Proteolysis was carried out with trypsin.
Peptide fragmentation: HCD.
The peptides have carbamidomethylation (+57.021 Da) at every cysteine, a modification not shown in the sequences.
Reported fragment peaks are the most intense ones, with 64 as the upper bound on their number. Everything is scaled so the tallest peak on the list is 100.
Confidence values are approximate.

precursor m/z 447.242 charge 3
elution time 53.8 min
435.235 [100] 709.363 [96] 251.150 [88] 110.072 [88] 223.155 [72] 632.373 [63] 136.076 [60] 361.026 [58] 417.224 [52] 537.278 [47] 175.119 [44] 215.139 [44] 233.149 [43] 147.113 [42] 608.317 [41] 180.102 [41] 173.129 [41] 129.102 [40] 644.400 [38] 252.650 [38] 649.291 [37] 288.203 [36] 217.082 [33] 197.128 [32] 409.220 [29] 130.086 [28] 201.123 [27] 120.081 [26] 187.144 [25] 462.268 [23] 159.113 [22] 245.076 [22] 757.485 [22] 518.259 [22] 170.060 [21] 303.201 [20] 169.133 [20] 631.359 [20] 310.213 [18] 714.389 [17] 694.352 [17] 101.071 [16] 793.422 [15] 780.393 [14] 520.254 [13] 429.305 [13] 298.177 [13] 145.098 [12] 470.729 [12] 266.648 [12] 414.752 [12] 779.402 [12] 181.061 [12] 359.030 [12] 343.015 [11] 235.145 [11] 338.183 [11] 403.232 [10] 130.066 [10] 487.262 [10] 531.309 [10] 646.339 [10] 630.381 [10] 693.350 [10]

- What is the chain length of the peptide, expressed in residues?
  The peptide is 12 residues long.

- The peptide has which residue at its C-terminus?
  The residue is arginine (R).

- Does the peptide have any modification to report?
  No modifications to list.

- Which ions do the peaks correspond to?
  y1 +R at 175.12 | y2 +Y at 338.18 | y3 +A at 409.22 | y4 +Q at 537.28 | y5 +A at 608.32 | y6 +T at 709.36 | b2 +HL at 251.15 | b4 +PS at 435.24 | b5^2+ +P at 266.65 | b6 +V at 631.36 | y4-NH3 at 520.25 | b4-H2O at 417.22 | b7-H2O at 714.39 | a2 at 223.16 | int. PV-CO at 169.13 | int. VT-CO at 173.13 | int. PV at 197.13 | int. VT at 201.12 | int. LPS at 298.18 | imm. Q at 101.07 | imm. H at 110.07 | imm. Y at 136.08

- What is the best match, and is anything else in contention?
  HLPSPVTAQAYR [near certain]

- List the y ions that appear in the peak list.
  y1, y2, y3, y4, y5 and y6.